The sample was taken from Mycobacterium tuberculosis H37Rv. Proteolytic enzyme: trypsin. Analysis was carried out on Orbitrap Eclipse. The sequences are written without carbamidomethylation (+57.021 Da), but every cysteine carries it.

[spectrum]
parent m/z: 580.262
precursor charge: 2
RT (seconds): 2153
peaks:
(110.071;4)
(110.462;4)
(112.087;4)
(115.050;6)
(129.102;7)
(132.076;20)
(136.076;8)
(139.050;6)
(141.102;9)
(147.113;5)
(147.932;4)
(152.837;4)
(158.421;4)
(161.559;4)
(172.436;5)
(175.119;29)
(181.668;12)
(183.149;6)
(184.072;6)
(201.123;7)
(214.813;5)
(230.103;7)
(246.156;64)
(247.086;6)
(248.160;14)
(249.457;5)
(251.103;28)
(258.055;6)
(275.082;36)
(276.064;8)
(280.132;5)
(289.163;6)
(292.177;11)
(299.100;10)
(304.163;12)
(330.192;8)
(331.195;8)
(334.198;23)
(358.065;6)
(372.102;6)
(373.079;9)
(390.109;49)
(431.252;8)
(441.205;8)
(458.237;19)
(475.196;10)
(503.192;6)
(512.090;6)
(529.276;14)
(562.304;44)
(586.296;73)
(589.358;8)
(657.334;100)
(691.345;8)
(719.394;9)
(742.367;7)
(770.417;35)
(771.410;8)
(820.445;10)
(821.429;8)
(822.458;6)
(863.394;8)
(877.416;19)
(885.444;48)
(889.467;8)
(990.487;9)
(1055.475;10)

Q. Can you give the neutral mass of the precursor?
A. Evaluating 2 × (m/z − 1.00728) gives 1158.509 Da.

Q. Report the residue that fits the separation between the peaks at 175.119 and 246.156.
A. The observed gap, 71.037, agrees with the residue mass of alanine (A), 71.037.

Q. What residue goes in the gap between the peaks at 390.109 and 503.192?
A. Taking the difference yields 113.083, in agreement with leucine or isoleucine (L/I), residue mass 113.084.

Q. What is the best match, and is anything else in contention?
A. NCDIAGAPDAR
Confidence in the match: 99%

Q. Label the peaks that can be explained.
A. 175.12 y1, 246.16 y2, 458.24 y4, 529.28 y5, 586.30 y6, 657.33 y7, 770.42 y8, 885.44 y9, 275.08 b2, 390.11 b3, 503.19 b4, 258.06 b2-NH3, 372.10 b3-H2O, 373.08 b3-NH3, 247.09 a2, 475.20 a4, 276.06 CD internal, 112.09 immonium R-NH3

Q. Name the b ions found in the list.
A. b2, b3 and b4.

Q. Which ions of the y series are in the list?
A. y1, y2, y4, y5, y6, y7, y8 and y9.